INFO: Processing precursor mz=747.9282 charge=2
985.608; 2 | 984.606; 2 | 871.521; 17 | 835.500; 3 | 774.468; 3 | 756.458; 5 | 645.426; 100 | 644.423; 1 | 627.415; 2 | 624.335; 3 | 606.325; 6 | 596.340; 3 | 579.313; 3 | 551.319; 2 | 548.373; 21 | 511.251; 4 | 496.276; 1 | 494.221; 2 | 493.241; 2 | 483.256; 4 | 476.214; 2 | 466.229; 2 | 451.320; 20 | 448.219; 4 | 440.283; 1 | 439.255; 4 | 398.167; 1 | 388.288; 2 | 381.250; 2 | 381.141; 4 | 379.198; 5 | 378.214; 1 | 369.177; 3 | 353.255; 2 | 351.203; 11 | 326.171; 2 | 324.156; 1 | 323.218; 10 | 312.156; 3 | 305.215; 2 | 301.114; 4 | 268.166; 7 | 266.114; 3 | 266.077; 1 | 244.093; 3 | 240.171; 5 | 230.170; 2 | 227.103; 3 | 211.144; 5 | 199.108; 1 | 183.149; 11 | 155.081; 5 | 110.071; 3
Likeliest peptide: DQGPILPEPPK[+304.2071] (99%)
Modified residues: a TMTpro tag on K11
Chemical formula: C62[13C]7H112N14[15N]2O20
Calculated mass: 1493.8414 Da
Bonds covered: 9 of 10
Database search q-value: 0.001
Protein match: Microtubule-associated protein 6 (Map6, Q63560)
Position in protein: 864-874
Taxon: Rattus norvegicus
Peak assignments:
int(GP): 155.08
int(PI-CO): 183.15
int(PE-CO): 199.11
int(PI): 211.14
int(PE): 227.10
b2: 244.09
int(GPI): 268.17
b3: 301.11
intact tag: 305.22
int(PEP): 324.16
b4-NH3: 381.14
int(GPIL): 381.25
b4: 398.17
y1: 451.32
a5: 483.26
b5-H2O: 493.24
b5-NH3: 494.22
b5: 511.25
y2: 548.37
a6: 596.34
b6-H2O: 606.33
b6: 624.34
y3-H2O: 627.42
y3: 645.43
y4-H2O: 756.46
y4: 774.47
y5: 871.52
y6: 984.61

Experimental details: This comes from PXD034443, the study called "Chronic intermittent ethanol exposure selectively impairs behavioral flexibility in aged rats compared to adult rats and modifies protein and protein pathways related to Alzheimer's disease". The sample is from Rattus norvegicus. Conditions of this sample: material: hippocampus; time: young adult (8 weeks old at start); tmt mix: ethanol gavage and water gavage rats; fraction: 14. The digesting enzyme was trypsin. Mass spectrometer: Q Exactive HF.